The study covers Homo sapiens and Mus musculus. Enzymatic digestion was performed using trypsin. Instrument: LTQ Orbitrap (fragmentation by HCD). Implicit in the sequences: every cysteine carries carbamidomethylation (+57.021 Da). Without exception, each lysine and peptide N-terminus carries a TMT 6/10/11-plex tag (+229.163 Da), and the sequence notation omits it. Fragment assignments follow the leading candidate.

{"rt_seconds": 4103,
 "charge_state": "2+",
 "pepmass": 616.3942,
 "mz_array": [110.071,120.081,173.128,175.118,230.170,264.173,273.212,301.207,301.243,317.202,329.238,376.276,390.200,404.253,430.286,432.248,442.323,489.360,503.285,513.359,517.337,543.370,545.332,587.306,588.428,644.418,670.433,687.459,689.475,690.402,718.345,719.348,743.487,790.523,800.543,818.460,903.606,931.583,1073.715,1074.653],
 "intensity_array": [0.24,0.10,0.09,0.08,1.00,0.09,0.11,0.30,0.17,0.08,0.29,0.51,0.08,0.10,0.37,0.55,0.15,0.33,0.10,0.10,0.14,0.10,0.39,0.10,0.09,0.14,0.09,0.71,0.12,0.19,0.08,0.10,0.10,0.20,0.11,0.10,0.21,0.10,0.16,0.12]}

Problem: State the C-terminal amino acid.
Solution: K, that is, lysine.

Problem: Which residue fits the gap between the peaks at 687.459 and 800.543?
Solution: Taking the difference yields 113.084, in agreement with leucine or isoleucine (L/I), residue mass 113.084.

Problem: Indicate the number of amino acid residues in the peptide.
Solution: 7 residues.

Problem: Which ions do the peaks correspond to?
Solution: 376.276 -> y(1) | 489.360 -> y(2) | 687.459 -> y(4) | 800.543 -> y(5) | 931.583 -> y(6) | 301.207 -> b(1) | 432.248 -> b(2) | 545.332 -> b(3) | 670.433 -> y(4)-NH3 | 273.212 -> a(1) | 404.253 -> a(2) | 517.337 -> a(3) | 230.170 -> intact tag

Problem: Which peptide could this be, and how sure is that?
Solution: AMLPTLK (confidence 0.98)

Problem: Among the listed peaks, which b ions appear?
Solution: b1, b2 and b3.

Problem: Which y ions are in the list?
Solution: y1, y2, y4, y5 and y6.